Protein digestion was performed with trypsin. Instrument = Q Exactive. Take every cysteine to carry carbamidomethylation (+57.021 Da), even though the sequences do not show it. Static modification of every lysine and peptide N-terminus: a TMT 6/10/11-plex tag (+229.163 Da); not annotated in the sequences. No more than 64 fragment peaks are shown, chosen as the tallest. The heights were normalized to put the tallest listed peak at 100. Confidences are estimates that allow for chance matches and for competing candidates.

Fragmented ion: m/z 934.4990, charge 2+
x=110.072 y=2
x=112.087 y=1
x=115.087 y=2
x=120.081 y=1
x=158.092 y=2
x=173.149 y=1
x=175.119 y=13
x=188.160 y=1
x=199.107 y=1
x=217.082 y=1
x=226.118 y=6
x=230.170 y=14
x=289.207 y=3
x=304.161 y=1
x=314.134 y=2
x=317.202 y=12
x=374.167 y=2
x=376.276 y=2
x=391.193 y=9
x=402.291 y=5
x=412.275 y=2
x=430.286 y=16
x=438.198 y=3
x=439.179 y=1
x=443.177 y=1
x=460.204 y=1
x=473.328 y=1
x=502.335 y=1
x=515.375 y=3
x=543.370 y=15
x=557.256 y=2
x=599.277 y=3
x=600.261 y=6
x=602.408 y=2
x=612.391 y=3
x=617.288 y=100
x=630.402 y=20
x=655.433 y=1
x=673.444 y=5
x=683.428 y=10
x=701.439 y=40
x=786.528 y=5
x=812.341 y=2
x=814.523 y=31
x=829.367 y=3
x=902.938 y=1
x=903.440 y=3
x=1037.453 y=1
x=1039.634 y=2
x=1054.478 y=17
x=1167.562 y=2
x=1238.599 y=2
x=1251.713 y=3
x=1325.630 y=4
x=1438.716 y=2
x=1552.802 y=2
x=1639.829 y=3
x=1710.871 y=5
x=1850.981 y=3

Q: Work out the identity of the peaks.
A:
y1 +R	175.119
y2 +E	304.161
y3 +S	391.193
y5 +PE	617.288
y7 +PD	829.367
y9 +PQ	1054.478
y10 +I	1167.562
y11 +A	1238.599
y12 +S	1325.630
y13 +L	1438.716
b1 +S	317.202
b2 +L	430.286
b3 +L	543.370
b4 +S	630.402
b5 +A	701.439
b6 +I	814.523
b8 +PQ	1039.634
b10 +PD	1251.713
y1-NH3	158.092
y3-NH3	374.167
y5-H2O	599.277
y5-NH3	600.261
y7-NH3	812.341
y9-NH3	1037.453
b2-H2O	412.275
b4-H2O	612.391
b5-H2O	683.428
a1	289.207
a2	402.291
a3	515.375
a4	602.408
a5	673.444
a6	786.528
ES internal	217.082
PQ internal	226.118
PES internal	314.134
PQPD internal	438.198
PDPE internal	439.179
PESE internal	443.177
imm(R-NH3)	112.087
cleaved tag	230.170

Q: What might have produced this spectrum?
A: SLLSAIPQPDPESER
Probability correct: 99%

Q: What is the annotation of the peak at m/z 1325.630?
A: The identity of the m/z 1325.630 peak is y12: the last 12 residues (SAIPQPDPESER), charge 1+.

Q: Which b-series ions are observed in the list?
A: b1, b2, b3, b4, b5, b6, b8 and b10.

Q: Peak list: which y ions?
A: y1, y2, y3, y5, y7, y9, y10, y11, y12 and y13.